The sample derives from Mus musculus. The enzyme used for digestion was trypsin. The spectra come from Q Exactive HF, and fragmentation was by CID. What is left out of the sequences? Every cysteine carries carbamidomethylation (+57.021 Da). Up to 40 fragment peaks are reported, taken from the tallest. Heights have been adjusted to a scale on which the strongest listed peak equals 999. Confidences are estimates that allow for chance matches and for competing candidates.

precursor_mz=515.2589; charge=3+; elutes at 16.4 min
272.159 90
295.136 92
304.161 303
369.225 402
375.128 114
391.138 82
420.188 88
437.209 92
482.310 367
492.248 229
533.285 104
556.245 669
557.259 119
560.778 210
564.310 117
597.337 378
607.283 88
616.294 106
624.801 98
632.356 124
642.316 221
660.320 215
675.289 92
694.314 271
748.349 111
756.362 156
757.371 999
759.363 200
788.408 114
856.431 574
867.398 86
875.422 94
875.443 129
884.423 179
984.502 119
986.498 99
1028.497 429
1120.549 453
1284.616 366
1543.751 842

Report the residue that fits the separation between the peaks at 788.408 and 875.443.
Spacing 87.035 -> serine (S), residue mass 87.032.

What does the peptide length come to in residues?
Peptide length = 13 residues.

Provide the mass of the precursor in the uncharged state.
Neutral mass = 3 × (m/z − 1.00728) = 1542.755 Da.

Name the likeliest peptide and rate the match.
(pyro)-QLAQHVQSLHDER (prob. 99%)

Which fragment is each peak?
y(2): 304.161
y(8) 2+: 492.248
y(4): 556.245
y(9) 2+: 560.778
y(10)-NH3 2+: 616.294
y(10) 2+: 624.801
y(11) 2+: 660.320
y(6): 756.362
b(7): 788.408
y(7)-NH3: 867.398
b(8): 875.443
y(7): 884.423
y(9): 1120.549
parent: 1543.751

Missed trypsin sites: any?
No missed sites.

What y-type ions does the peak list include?
y2, y4, y6, y7, y8, y9, y10 and y11.